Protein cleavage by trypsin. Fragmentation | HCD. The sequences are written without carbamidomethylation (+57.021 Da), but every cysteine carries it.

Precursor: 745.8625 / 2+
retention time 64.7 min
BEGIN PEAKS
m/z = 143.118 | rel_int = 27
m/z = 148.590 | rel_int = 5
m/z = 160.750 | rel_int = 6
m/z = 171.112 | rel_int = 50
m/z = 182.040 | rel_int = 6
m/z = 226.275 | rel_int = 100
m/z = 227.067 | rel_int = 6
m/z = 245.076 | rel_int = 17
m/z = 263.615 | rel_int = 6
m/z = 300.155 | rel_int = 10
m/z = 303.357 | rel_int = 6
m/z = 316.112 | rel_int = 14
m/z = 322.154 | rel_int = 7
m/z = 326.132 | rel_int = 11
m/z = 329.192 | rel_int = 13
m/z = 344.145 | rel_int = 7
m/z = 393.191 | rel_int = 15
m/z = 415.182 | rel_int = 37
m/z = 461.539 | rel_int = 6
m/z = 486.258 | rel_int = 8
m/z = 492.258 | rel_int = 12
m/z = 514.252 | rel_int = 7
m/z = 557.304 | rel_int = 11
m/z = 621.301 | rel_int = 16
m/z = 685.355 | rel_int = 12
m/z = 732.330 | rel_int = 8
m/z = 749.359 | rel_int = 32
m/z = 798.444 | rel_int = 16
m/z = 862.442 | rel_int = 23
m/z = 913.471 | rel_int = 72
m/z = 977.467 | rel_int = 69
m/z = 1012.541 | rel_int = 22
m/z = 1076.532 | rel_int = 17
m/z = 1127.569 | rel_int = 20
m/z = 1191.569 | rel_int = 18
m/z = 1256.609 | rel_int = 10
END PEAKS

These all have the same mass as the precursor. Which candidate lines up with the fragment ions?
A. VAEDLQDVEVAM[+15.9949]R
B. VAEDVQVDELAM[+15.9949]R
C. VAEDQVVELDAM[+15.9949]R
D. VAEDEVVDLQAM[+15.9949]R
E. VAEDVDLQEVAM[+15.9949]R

Answer: E
Series b and y, matched ions: 9 for A, 9 for B, 8 for C, 8 for D and 13 for E.

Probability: 99%
Fragment ions:
  143.118 a2
  171.112 b2
  227.067 internal ED-H2O
  245.076 internal ED
  300.155 b3
  316.112 internal AED
  322.154 y2
  326.132 internal EDV-H2O
  329.192 y3-CH4SO
  344.145 internal EDV
  393.191 y3
  415.182 b4
  486.258 a5
  492.258 y4
  514.252 b5
  557.304 y5-CH4SO
  621.301 y5
  732.330 y6-NH3
  749.359 y6
  798.444 y7-CH4SO
  862.442 y7
  913.471 y8-CH4SO
  977.467 y8
  1012.541 y9-CH4SO
  1076.532 y9
  1127.569 y10-CH4SO
  1191.569 y10
  1256.609 y11-CH4SO